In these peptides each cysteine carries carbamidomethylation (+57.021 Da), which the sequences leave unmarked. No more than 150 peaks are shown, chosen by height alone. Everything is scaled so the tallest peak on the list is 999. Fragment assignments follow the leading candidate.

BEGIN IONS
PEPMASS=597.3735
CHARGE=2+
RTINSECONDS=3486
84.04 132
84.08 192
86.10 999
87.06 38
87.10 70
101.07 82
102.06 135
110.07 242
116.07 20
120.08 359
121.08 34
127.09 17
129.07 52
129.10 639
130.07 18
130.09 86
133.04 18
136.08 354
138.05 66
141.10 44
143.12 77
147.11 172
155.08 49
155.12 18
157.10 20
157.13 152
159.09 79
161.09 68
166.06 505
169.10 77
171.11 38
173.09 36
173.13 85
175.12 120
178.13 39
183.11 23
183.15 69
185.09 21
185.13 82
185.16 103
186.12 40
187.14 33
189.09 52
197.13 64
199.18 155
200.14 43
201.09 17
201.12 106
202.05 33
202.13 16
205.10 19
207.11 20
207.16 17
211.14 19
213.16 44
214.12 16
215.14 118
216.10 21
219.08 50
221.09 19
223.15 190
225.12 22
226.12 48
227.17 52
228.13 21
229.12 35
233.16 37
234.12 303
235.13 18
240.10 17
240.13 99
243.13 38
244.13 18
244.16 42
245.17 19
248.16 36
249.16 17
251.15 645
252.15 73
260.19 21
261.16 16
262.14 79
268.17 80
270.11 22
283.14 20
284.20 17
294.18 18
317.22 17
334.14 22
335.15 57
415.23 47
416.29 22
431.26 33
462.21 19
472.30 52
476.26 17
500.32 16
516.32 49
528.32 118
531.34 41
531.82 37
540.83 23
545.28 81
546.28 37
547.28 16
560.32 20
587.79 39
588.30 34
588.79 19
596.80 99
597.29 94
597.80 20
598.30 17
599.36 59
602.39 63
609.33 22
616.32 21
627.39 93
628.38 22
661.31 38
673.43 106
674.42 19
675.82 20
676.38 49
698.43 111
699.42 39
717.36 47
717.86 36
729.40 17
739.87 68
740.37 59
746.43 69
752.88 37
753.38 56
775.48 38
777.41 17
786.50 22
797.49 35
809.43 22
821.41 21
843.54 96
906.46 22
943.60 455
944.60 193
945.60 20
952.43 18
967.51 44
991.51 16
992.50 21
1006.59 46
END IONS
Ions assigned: y1 +K (147.11); y3 +AV (317.22); y4 +V (416.29); y9 (943.60); y9++ (472.30); y10++ +H (540.83); b2 +IH (251.15); y1-H2O (129.10); y1-NH3 (130.09); a2 (223.15); PAV internal (268.17); LVA internal (284.20); PAVF internal (415.23); AVFL internal (431.26); PAVFL internal (528.32); PAVFLV internal (627.39); K-NH3 immonium (84.08); L/I immonium (86.10); H immonium (110.07); F immonium (120.08); L/I immonium isotope (87.10); F immonium isotope (121.08); b2 isotope (252.15); y9 isotope (944.60)
Interpretation: IHPAVFLVAVK
Estimated confidence: 0.85
Next best: something unlisted (confidence 0.15)
Monoisotopic mass: 1192.7332 Da | Cleavages seen: 5 of 10

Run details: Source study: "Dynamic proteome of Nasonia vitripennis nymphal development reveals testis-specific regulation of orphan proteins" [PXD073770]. Sample from Nasonia vitripennis. Proteolysis was carried out with trypsin. The instrument was Q Exactive HF.